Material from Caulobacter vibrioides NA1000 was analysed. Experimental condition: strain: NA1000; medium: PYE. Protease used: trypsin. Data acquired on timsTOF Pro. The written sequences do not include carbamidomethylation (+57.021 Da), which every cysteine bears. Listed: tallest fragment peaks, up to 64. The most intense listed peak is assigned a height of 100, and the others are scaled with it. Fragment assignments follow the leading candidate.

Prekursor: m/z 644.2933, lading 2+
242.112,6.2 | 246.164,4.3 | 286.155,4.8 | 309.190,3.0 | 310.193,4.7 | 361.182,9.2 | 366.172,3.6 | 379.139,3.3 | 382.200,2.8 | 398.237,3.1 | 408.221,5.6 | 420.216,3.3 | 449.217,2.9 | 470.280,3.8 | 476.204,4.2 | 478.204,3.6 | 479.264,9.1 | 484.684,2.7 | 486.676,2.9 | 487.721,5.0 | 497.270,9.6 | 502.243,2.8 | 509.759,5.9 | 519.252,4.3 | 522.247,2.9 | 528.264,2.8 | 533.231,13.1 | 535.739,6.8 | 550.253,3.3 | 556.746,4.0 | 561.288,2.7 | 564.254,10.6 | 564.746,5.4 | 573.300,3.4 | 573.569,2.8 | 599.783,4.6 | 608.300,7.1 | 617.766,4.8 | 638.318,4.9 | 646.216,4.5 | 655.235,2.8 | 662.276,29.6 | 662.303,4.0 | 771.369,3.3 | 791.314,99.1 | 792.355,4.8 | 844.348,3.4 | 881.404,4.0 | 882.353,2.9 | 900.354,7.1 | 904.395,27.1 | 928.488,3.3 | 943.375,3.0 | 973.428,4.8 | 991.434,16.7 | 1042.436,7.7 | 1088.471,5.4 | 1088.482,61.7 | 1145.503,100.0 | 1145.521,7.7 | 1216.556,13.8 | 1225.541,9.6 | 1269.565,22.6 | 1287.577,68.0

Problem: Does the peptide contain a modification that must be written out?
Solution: No.

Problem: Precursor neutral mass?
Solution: That works out to 1286.572 Da: (m/z − 1.00728) × 2.

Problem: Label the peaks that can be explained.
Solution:
242.112	internal GPS
361.182	y3
366.172	b5-H2O
476.204	y4
479.264	b6-H2O
497.270	b6
533.231	y5
535.739	y10-H2O²⁺
564.254	y11-H2O²⁺
564.746	y11-NH3²⁺
608.300	b7-H2O
662.276	y6
791.314	y7
904.395	y8
973.428	y9-H2O
991.434	y9
1042.436	b11
1088.482	y10
1145.503	y11
1216.556	y12
1287.577	prec

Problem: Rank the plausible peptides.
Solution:
1) AAGPSLEEGDDAR - secure, 99%

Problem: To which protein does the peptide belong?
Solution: Hydroxyacylglutathione hydrolase (CCNA_00971, A0A0H3C530), residues 112 to 124.

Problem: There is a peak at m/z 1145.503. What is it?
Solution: The peak at m/z 1145.503 comes from y11, that is, the last 11 residues (GPSLEEGDDAR), charge 1+.

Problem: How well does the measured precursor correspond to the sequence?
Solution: With a calculated m/z of 644.2942, the error comes to -1.4 ppm.

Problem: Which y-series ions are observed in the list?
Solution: y3, y4, y5, y6, y7, y8, y9, y10, y11 and y12.